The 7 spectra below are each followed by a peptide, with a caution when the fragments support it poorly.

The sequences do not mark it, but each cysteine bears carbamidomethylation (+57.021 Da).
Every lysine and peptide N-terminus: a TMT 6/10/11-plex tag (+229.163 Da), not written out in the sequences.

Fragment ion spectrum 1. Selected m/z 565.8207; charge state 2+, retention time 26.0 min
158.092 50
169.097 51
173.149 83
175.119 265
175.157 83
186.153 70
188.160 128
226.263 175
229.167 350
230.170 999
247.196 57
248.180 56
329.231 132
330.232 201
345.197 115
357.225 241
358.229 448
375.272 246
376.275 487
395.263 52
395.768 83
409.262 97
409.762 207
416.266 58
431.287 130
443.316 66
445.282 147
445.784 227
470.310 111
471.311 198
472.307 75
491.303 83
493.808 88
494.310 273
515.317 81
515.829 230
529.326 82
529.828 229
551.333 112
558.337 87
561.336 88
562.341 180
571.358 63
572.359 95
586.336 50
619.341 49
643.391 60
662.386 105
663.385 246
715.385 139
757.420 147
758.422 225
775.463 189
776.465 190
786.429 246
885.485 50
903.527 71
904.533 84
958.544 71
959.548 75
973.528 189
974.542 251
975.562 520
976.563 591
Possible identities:
* LQDEIQR 40%
* DVAAEAVAR 20%
Observed mass: 1129.627 Da
Explained peaks (best match):
158.092 50 y1-NH3
169.097 51 unassigned
173.149 83 unassigned
175.119 265 y1
175.157 83 unassigned
186.153 70 unassigned
188.160 128 unassigned
226.263 175 unassigned
229.167 350 unassigned
230.170 999 cleaved tag
247.196 57 unassigned
248.180 56 unassigned
329.231 132 unassigned
330.232 201 unassigned
345.197 115 unassigned
357.225 241 unassigned
358.229 448 unassigned
375.272 246 unassigned
376.275 487 unassigned
395.263 52 unassigned
395.768 83 unassigned
409.262 97 unassigned
409.762 207 unassigned
416.266 58 y3
431.287 130 unassigned
443.316 66 a2
445.282 147 unassigned
445.784 227 unassigned
470.310 111 unassigned
471.311 198 b2
472.307 75 unassigned
491.303 83 unassigned
493.808 88 unassigned
494.310 273 unassigned
515.317 81 unassigned
515.829 230 unassigned
529.326 82 unassigned
529.828 229 unassigned
551.333 112 unassigned
558.337 87 a3
561.336 88 unassigned
562.341 180 unassigned
571.358 63 unassigned
572.359 95 unassigned
586.336 50 b3
619.341 49 unassigned
643.391 60 unassigned
662.386 105 unassigned
663.385 246 unassigned
715.385 139 b4
757.420 147 unassigned
758.422 225 unassigned
775.463 189 unassigned
776.465 190 unassigned
786.429 246 unassigned
885.485 50 unassigned
903.527 71 unassigned
904.533 84 unassigned
958.544 71 unassigned
959.548 75 unassigned
973.528 189 unassigned
974.542 251 unassigned
975.562 520 unassigned
976.563 591 unassigned

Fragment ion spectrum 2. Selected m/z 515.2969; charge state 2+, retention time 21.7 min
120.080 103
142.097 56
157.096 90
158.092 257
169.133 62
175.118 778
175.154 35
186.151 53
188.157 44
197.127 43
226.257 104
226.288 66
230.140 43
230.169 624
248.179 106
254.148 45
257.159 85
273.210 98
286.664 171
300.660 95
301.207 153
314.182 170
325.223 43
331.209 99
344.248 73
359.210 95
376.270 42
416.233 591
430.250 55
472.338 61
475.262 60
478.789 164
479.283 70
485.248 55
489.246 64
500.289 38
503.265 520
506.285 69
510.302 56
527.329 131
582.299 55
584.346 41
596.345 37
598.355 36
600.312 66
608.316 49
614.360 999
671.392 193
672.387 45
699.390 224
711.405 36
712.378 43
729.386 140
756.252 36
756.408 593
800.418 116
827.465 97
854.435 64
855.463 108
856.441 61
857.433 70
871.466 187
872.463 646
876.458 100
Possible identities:
* ADSPVGVR 99%
Mods: only the fixed ones
Monoisotopic mass: 1028.5817 Da
Share of listed intensity explained: 63%
Backbone bonds with an ion: 7 of 7
Organism: Homo sapiens
Observed mass: 1028.579 Da
Residues whose order the peaks leave open: none
Explained peaks:
120.080 103 unassigned
142.097 56 unassigned
157.096 90 internal VG
158.092 257 y1-NH3
169.133 62 internal PV-CO
175.118 778 y1
175.154 35 unassigned
186.151 53 unassigned
188.157 44 unassigned
197.127 43 internal PV
226.257 104 unassigned
226.288 66 unassigned
230.140 43 unassigned
230.169 624 cleaved tag
248.179 106 unassigned
254.148 45 internal PVG
257.159 85 y2-NH3
273.210 98 a1
286.664 171 unassigned
300.660 95 unassigned
301.207 153 b1
314.182 170 y3-NH3
325.223 43 unassigned
331.209 99 y3
344.248 73 unassigned
359.210 95 unassigned
376.270 42 unassigned
416.233 591 b2
430.250 55 unassigned
472.338 61 unassigned
475.262 60 unassigned
478.789 164 unassigned
479.283 70 unassigned
485.248 55 unassigned
489.246 64 unassigned
500.289 38 unassigned
503.265 520 b3
506.285 69 unassigned
510.302 56 y5-NH3
527.329 131 y5
582.299 55 unassigned
584.346 41 unassigned
596.345 37 y6-H2O
598.355 36 unassigned
600.312 66 b4
608.316 49 unassigned
614.360 999 y6
671.392 193 a5
672.387 45 unassigned
699.390 224 b5
711.405 36 unassigned
712.378 43 unassigned
729.386 140 y7
756.252 36 unassigned
756.408 593 b6
800.418 116 unassigned
827.465 97 unassigned
854.435 64 unassigned
855.463 108 unassigned
856.441 61 unassigned
857.433 70 unassigned
871.466 187 unassigned
872.463 646 unassigned
876.458 100 unassigned

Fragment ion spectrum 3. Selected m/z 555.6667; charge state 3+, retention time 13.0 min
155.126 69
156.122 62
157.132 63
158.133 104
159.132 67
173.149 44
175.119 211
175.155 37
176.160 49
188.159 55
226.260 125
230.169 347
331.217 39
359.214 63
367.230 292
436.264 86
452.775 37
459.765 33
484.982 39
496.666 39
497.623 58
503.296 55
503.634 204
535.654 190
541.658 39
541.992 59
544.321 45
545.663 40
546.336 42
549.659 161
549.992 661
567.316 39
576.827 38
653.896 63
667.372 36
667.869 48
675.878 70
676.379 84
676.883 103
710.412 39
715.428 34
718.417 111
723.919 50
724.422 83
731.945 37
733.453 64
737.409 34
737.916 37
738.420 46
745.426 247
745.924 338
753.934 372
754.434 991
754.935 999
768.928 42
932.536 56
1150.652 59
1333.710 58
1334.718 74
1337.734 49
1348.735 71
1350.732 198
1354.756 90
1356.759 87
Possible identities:
* EKSESNKR 85%
Mods: only the fixed ones
Monoisotopic mass: 1663.9826 Da
Share of listed intensity explained: 26%
Backbone bonds with an ion: 4 of 7
Organism: Homo sapiens
Observed mass: 1663.978 Da
Residues whose order the peaks leave open: K2-E4, S5-N6
Explained peaks:
155.126 69 unassigned
156.122 62 unassigned
157.132 63 unassigned
158.133 104 unassigned
159.132 67 unassigned
173.149 44 unassigned
175.119 211 y1
175.155 37 unassigned
176.160 49 unassigned
188.159 55 unassigned
226.260 125 unassigned
230.169 347 cleaved tag
331.217 39 a1
359.214 63 b1
367.230 292 y4 2+
436.264 86 y7 3+
452.775 37 unassigned
459.765 33 unassigned
484.982 39 unassigned
496.666 39 unassigned
497.623 58 unassigned
503.296 55 unassigned
503.634 204 unassigned
535.654 190 unassigned
541.658 39 unassigned
541.992 59 unassigned
544.321 45 unassigned
545.663 40 unassigned
546.336 42 unassigned
549.659 161 p-H2O 3+
549.992 661 p-NH3 3+
567.316 39 b6 2+
576.827 38 unassigned
653.896 63 y7 2+
667.372 36 unassigned
667.869 48 unassigned
675.878 70 unassigned
676.379 84 unassigned
676.883 103 unassigned
710.412 39 unassigned
715.428 34 unassigned
718.417 111 unassigned
723.919 50 unassigned
724.422 83 unassigned
731.945 37 unassigned
733.453 64 y4
737.409 34 unassigned
737.916 37 unassigned
738.420 46 unassigned
745.426 247 unassigned
745.924 338 unassigned
753.934 372 unassigned
754.434 991 unassigned
754.935 999 unassigned
768.928 42 unassigned
932.536 56 b4
1150.652 59 unassigned
1333.710 58 unassigned
1334.718 74 unassigned
1337.734 49 unassigned
1348.735 71 unassigned
1350.732 198 unassigned
1354.756 90 unassigned
1356.759 87 unassigned

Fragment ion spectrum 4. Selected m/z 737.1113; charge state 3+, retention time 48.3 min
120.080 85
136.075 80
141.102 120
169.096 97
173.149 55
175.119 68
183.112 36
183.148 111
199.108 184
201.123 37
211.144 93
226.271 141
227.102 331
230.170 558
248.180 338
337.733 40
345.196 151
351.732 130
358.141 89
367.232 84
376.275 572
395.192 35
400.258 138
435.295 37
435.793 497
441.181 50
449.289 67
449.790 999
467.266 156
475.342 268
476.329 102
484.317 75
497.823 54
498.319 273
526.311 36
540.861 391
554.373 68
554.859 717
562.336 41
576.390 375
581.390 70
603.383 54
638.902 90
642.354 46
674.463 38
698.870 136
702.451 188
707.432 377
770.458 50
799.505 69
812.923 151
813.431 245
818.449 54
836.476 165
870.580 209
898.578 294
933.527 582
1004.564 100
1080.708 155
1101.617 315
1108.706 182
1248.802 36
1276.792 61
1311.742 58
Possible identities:
* DKPVPLPAPEMTVK 99%
Mods: only the fixed ones
Monoisotopic mass: 2208.3160 Da
Share of listed intensity explained: 74%
Backbone bonds with an ion: 13 of 13
Organism: Homo sapiens
Observed mass: 2208.312 Da
Residues whose order the peaks leave open: none
Explained peaks:
120.080 85 unassigned
136.075 80 unassigned
141.102 120 internal PA-CO
169.096 97 internal PA
173.149 55 unassigned
175.119 68 unassigned
183.112 36 internal TV-H2O
183.148 111 internal PL-CO
199.108 184 internal PE-CO
201.123 37 internal TV
211.144 93 internal PL
226.271 141 unassigned
227.102 331 internal PE
230.170 558 cleaved tag
248.180 338 unassigned
337.733 40 unassigned
345.196 151 b1
351.732 130 b2 2+
358.141 89 internal PEM
367.232 84 unassigned
376.275 572 y1
395.192 35 internal PAPE
400.258 138 b3 2+
435.295 37 unassigned
435.793 497 unassigned
441.181 50 unassigned
449.289 67 unassigned
449.790 999 b4 2+
467.266 156 y6 2+
475.342 268 y2
476.329 102 unassigned
484.317 75 unassigned
497.823 54 unassigned
498.319 273 b5 2+
526.311 36 unassigned
540.861 391 unassigned
554.373 68 unassigned
554.859 717 b6 2+
562.336 41 unassigned
576.390 375 y3
581.390 70 unassigned
603.383 54 b7 2+
638.902 90 b8 2+
642.354 46 unassigned
674.463 38 a2
698.870 136 unassigned
702.451 188 b2
707.432 377 y4
770.458 50 unassigned
799.505 69 b3
812.923 151 unassigned
813.431 245 unassigned
818.449 54 y5-H2O
836.476 165 y5
870.580 209 a4
898.578 294 b4
933.527 582 y6
1004.564 100 y7
1080.708 155 a6
1101.617 315 y8
1108.706 182 b6
1248.802 36 a8
1276.792 61 b8
1311.742 58 y10

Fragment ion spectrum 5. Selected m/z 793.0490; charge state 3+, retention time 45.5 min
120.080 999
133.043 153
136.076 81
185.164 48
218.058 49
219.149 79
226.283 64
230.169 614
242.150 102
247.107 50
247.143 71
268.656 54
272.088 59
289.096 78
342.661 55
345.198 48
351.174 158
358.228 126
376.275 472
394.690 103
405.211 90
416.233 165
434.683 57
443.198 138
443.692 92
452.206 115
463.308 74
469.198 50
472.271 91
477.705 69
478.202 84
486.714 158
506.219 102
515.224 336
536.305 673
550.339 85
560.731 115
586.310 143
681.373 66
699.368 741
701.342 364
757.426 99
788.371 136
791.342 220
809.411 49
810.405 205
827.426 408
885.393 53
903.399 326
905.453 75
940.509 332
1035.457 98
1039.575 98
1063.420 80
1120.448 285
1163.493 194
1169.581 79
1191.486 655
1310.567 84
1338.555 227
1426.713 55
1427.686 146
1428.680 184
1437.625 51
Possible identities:
* QNNDSDCGAFVLQYCK 99%
Mods: only the fixed ones
Monoisotopic mass: 2376.1244 Da
Share of listed intensity explained: 72%
Backbone bonds with an ion: 15 of 15
Organism: Homo sapiens
Observed mass: 2376.125 Da
Residues whose order the peaks leave open: none
Explained peaks:
120.080 999 F immonium
133.043 153 C(cam) immonium
136.076 81 Y immonium
185.164 48 unassigned
218.058 49 internal CG
219.149 79 internal FV-CO
226.283 64 unassigned
230.169 614 cleaved tag
242.150 102 internal LQ
247.107 50 unassigned
247.143 71 internal FV
268.656 54 y2 2+
272.088 59 unassigned
289.096 78 internal CGA
342.661 55 unassigned
345.198 48 unassigned
351.174 158 unassigned
358.228 126 b1
376.275 472 y1
394.690 103 unassigned
405.211 90 internal LQY
416.233 165 unassigned
434.683 57 unassigned
443.198 138 unassigned
443.692 92 unassigned
452.206 115 unassigned
463.308 74 unassigned
469.198 50 unassigned
472.271 91 b2
477.705 69 unassigned
478.202 84 unassigned
486.714 158 unassigned
506.219 102 unassigned
515.224 336 unassigned
536.305 673 y2
550.339 85 unassigned
560.731 115 unassigned
586.310 143 b3
681.373 66 unassigned
699.368 741 y3
701.342 364 b4
757.426 99 unassigned
788.371 136 b5
791.342 220 unassigned
809.411 49 y4-H2O
810.405 205 y4-NH3
827.426 408 y4
885.393 53 b6-H2O
903.399 326 b6
905.453 75 unassigned
940.509 332 y5
1035.457 98 unassigned
1039.575 98 y6
1063.420 80 b7
1120.448 285 b8
1163.493 194 a9
1169.581 79 unassigned
1191.486 655 b9
1310.567 84 a10
1338.555 227 b10
1426.713 55 unassigned
1427.686 146 unassigned
1428.680 184 unassigned
1437.625 51 b11

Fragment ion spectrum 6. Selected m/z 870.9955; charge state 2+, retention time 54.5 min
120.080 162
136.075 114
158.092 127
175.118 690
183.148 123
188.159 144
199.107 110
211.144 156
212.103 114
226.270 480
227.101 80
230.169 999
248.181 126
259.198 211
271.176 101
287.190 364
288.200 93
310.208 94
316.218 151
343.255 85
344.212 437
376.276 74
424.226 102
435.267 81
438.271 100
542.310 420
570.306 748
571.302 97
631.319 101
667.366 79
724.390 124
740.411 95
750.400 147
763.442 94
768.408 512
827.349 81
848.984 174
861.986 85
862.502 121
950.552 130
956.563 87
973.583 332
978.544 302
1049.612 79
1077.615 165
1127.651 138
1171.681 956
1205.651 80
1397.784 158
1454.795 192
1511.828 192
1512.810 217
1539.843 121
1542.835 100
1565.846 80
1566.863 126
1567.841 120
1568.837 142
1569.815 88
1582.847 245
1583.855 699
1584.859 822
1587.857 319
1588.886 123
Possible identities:
* GGPEPTPLVQTFLR 99%
Mods: only the fixed ones
Monoisotopic mass: 1739.9773 Da
Share of listed intensity explained: 62%
Backbone bonds with an ion: 11 of 13
Organism: Homo sapiens
Observed mass: 1739.976 Da
Residues whose order the peaks leave open: P3-E4, P7-L8
Explained peaks:
120.080 162 F immonium
136.075 114 unassigned
158.092 127 y1-NH3
175.118 690 y1
183.148 123 internal PL-CO
188.159 144 unassigned
199.107 110 internal PT
211.144 156 internal PL
212.103 114 unassigned
226.270 480 unassigned
227.101 80 internal PE
230.169 999 cleaved tag
248.181 126 unassigned
259.198 211 a1
271.176 101 y2-NH3
287.190 364 b1
288.200 93 y2
310.208 94 unassigned
316.218 151 a2
343.255 85 unassigned
344.212 437 b2
376.276 74 unassigned
424.226 102 unassigned
435.267 81 y3
438.271 100 internal PLVQ
542.310 420 a4
570.306 748 b4
571.302 97 unassigned
631.319 101 unassigned
667.366 79 b5
724.390 124 unassigned
740.411 95 a6
750.400 147 b6-H2O
763.442 94 y6
768.408 512 b6
827.349 81 unassigned
848.984 174 unassigned
861.986 85 p-H2O 2+
862.502 121 unassigned
950.552 130 a8
956.563 87 y8-NH3
973.583 332 y8
978.544 302 b8
1049.612 79 a9
1077.615 165 b9
1127.651 138 unassigned
1171.681 956 y10
1205.651 80 b10
1397.784 158 y12
1454.795 192 y13
1511.828 192 unassigned
1512.810 217 unassigned
1539.843 121 unassigned
1542.835 100 unassigned
1565.846 80 unassigned
1566.863 126 b13
1567.841 120 unassigned
1568.837 142 unassigned
1569.815 88 unassigned
1582.847 245 unassigned
1583.855 699 unassigned
1584.859 822 unassigned
1587.857 319 unassigned
1588.886 123 unassigned

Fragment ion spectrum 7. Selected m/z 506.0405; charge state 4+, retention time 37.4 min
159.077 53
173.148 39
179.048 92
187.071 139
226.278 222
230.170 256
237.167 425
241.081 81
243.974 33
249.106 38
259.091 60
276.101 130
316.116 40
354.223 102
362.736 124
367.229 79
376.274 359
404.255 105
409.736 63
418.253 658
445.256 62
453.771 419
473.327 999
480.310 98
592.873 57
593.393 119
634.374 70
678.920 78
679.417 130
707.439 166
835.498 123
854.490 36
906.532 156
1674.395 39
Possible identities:
* HLLNQAVGEEEVPK 99%
Mods: only the fixed ones
Monoisotopic mass: 2020.1359 Da
Share of listed intensity explained: 78%
Backbone bonds with an ion: 8 of 13
Organism: Homo sapiens
Observed mass: 2020.133 Da
Residues whose order the peaks leave open: V7-V12
Explained peaks:
159.077 53 internal GE-CO
173.148 39 unassigned
179.048 92 unassigned
187.071 139 internal GE
226.278 222 unassigned
230.170 256 cleaved tag
237.167 425 y2 2+
241.081 81 internal EE-H2O
243.974 33 unassigned
249.106 38 unassigned
259.091 60 internal EE
276.101 130 unassigned
316.116 40 unassigned
354.223 102 b4 2+
362.736 124 unassigned
367.229 79 b1
376.274 359 y1
404.255 105 unassigned
409.736 63 b5-NH3 2+
418.253 658 b5 2+
445.256 62 b6-NH3 2+
453.771 419 b6 2+
473.327 999 y2
480.310 98 b2
592.873 57 unassigned
593.393 119 b3
634.374 70 unassigned
678.920 78 unassigned
679.417 130 unassigned
707.439 166 b4
835.498 123 b5
854.490 36 unassigned
906.532 156 b6
1674.395 39 unassigned

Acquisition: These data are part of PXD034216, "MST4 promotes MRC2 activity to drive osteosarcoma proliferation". Sample: Homo sapiens. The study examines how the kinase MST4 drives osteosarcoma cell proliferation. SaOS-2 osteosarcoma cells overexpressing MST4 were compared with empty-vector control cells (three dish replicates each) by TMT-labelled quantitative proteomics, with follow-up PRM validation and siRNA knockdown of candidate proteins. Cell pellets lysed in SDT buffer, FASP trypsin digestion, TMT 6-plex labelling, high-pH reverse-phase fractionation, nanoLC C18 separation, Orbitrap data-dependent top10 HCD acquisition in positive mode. Sample details: strain: SaOS-2; material: osteosarcoma cells; tmt mix: MST4 overexpression and empty vector control, three replicates each. The proteins had been digested by trypsin. Spectra were acquired by HCD fragmentation; the instrument was Orbitrap Fusion.